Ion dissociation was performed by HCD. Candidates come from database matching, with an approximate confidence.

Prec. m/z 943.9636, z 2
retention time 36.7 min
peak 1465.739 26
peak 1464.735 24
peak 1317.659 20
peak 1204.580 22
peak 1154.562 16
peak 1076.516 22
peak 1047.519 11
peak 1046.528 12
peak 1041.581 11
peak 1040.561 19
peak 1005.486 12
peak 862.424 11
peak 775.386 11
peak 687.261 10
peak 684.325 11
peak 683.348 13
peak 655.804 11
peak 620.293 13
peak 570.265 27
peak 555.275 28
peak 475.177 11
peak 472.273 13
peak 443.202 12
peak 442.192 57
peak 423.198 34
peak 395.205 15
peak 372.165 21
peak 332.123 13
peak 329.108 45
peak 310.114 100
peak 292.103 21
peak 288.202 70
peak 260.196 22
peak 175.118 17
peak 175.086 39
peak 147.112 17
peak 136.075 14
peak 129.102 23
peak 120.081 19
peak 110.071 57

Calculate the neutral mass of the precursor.
Result 1885.913 Da; calc: (m/z − 1.00728) × 2.

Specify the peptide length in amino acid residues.
Residues: 17.

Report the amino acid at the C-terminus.
Arginine, R.

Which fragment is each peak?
[(110.071, "imm H"), (120.081, "imm F"), (175.118, "y1"), (288.202, "y2"), (292.103, "b3-H2O"), (310.114, "b3"), (395.205, "a4"), (423.198, "b4"), (570.265, "b5"), (620.293, "b12-NH3²⁺"), (683.348, "b6"), (775.386, "y7"), (1005.486, "y9"), (1076.516, "y10"), (1204.580, "y11"), (1317.659, "y12"), (1464.735, "y13"), (1465.739, "y13 isotope")]

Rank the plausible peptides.
GDHIFLQATEGSVEDIR, probability 99%

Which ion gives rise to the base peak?
The peak at m/z 310.114 is assigned to b3, which represents the first 3 residues (GDH), charge 1+.

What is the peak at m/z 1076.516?
m/z 1076.516 is assigned as y10, that is, the last 10 residues (ATEGSVEDIR), charge 1+.

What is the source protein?
Signal-induced proliferation-associated 1-like protein 3 (SIPA1L3, O60292), residues 933 to 949.